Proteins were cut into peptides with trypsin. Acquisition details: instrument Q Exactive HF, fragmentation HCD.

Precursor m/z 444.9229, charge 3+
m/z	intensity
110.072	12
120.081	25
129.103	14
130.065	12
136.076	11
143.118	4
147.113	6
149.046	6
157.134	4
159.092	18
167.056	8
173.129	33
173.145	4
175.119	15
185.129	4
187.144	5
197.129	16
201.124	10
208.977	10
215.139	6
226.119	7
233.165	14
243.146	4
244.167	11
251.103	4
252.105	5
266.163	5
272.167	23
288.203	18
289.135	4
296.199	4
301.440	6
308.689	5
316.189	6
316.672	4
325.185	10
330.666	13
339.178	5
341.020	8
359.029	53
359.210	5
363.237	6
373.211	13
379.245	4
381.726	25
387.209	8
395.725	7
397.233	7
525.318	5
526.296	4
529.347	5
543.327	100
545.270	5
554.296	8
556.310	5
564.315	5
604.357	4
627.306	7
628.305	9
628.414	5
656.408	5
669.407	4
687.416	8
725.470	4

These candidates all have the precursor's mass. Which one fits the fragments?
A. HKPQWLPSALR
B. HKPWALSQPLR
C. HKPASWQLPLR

Answer: A
Series b and y, matched ions: 8 for A, 3 for B and 3 for C.

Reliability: fairly high, 95%
Ions assigned: imm H = 110.072, imm W = 159.092, y1 = 175.119, b2 = 266.163, y5^2 = 272.167, y2 = 288.203, b5-NH3^2 = 330.666, b5^2 = 339.178, b6-NH3^2 = 387.209, b6^2 = 395.725, y5-H2O = 525.318, y5-NH3 = 526.296, y5 = 543.327, y6 = 656.408